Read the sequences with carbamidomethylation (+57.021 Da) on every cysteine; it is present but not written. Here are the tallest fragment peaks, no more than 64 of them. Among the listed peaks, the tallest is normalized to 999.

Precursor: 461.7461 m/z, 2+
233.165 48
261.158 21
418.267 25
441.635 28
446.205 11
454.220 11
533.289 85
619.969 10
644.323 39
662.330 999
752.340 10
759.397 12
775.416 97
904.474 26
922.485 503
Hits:
#1 FIEDGK(+86.04)K - 55%
#2 FIEGISEK - 25%
Assigned peaks (top candidate): 418.267 is y3, 533.289 is y4, 662.330 is y5, 775.416 is y6, 261.158 is b2, 644.323 is y5-H2O, 233.165 is a2, 922.485 is prec

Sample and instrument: This one is from Mus musculus. Conditions of this sample: material: kidney. Proteins were digested with trypsin. What were the spectra measured on? timsTOF Pro. Note that fragments of known charge are reported as if singly charged.